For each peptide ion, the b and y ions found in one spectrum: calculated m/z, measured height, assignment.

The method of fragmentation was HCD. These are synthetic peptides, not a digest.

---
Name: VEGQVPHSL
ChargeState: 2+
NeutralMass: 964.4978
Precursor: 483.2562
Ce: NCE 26
mz: [110.071, 132.102, 219.134, 229.118, 286.140, 356.193, 369.201, 374.193, 414.198, 417.709, 433.722, 453.246, 513.267, 552.314, 680.373, 737.394, 747.378, 834.410, 866.437]
y: [1, 3, 3, 53, 5, 6, 1, 2, 8, 3, 29, 67, 4, 16, 2, 100, 2, 1, 45]
ion: ["H immonium", "y1", "y2", "b2", "b3", "y3", "y7²⁺", "b7²⁺", "b4", "b8²⁺", "y8²⁺", "y4", "b5", "y5", "y6", "y7", "b7", "b8", "y8"]

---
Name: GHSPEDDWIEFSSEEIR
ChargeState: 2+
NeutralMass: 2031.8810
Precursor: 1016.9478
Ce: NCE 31
mz: [175.119, 195.088, 282.120, 288.203, 417.246, 623.242, 633.320, 720.352, 738.269, 867.421, 876.392, 919.908, 924.348, 996.463, 1037.432, 1109.547, 1166.475, 1295.627, 1313.543, 1410.654, 1525.681, 1751.776, 1838.808]
y: [9, 100, 95, 16, 7, 5, 9, 16, 6, 21, 7, 3, 6, 41, 7, 22, 3, 22, 2, 12, 3, 16, 6]
ion: ["y1", "b2", "b3", "y2", "y3", "b6", "y5", "y6", "b7", "y7", "y14²⁺", "y15²⁺", "b8", "y8", "b9", "y9", "b10", "y10", "b11", "y11", "y12", "y14", "y15"]

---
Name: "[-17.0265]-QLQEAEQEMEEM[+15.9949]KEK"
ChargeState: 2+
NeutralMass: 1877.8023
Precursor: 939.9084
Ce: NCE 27
mz: [147.113, 225.123, 276.155, 353.182, 404.250, 482.225, 551.286, 553.262, 599.260, 663.781, 680.328, 682.304, 699.300, 763.821, 809.371, 810.363, 827.850, 940.411, 1069.454, 1070.446, 1197.513, 1326.555, 1397.592, 1526.635]
y: [2, 1, 2, 15, 2, 15, 3, 10, 1, 2, 3, 4, 6, 3, 4, 2, 2, 100, 5, 2, 6, 5, 4, 1]
ion: ["y1", "b2", "y2", "b3", "y3", "b4", "y4", "b5", "y9²⁺", "y10²⁺", "y5", "b6", "y11²⁺", "y12²⁺", "y6", "b7", "y13²⁺", "y7", "y8", "b9", "y9", "y10", "y11", "y12"]

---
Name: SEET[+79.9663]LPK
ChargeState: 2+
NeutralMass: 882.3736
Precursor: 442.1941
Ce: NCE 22
mz: [147.113, 217.082, 244.166, 334.157, 346.124, 357.250, 398.678, 538.264, 667.306, 796.349]
y: [10, 100, 41, 2, 9, 10, 4, 9, 95, 10]
ion: ["y1", "b2", "y2", "y5²⁺", "b3", "y3", "y6²⁺", "y4", "y5", "y6"]

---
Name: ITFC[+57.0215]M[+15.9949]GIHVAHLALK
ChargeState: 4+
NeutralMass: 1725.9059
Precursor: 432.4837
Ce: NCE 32
mz: [147.113, 215.139, 260.197, 291.192, 331.234, 444.318, 444.774, 455.909, 504.932, 529.827, 581.377, 603.345, 652.414, 683.360, 751.482, 756.894, 888.541, 1058.647]
y: [63, 54, 57, 9, 46, 26, 33, 17, 15, 34, 23, 38, 65, 100, 44, 7, 53, 28]
ion: ["y1", "b2", "y2", "y5²⁺", "y3", "y4", "y8²⁺", "y12³⁺", "y13³⁺", "y10²⁺", "y5", "y11²⁺", "y6", "y12²⁺", "y7", "y13²⁺", "y8", "y10"]

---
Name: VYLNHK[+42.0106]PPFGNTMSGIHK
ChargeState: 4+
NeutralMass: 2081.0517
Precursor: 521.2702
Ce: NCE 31
mz: [147.113, 263.139, 271.158, 284.172, 387.202, 399.219, 447.745, 454.277, 496.272, 541.309, 594.795, 607.314, 643.322, 672.350, 705.862, 773.397, 797.430, 887.440, 944.462, 1091.530]
y: [33, 31, 6, 49, 7, 22, 19, 16, 5, 100, 21, 7, 70, 60, 10, 29, 46, 8, 55, 10]
ion: ["y1", "b2", "y5²⁺", "y2", "y7²⁺", "b6²⁺", "b7²⁺", "y4", "b8²⁺", "y5", "y11²⁺", "y16³⁺", "y12²⁺", "y6", "b12²⁺", "y7", "b6", "y8", "y9", "y10"]

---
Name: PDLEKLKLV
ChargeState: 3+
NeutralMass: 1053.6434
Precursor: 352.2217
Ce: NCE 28
mz: [118.086, 213.087, 231.170, 236.678, 300.726, 326.171, 348.700, 359.265, 365.247, 412.747, 421.789, 455.214, 469.289, 472.349, 479.303, 583.309, 600.444, 696.393, 729.487, 824.488]
y: [49, 100, 19, 4, 4, 49, 2, 26, 5, 22, 7, 28, 12, 19, 21, 11, 13, 11, 12, 3]
ion: ["y1", "b2", "y2", "y4²⁺", "y5²⁺", "b3", "b6²⁺", "y3", "y6²⁺", "b7²⁺", "y7²⁺", "b4", "b8²⁺", "y4", "y8²⁺", "b5", "y5", "b6", "y6", "b7"]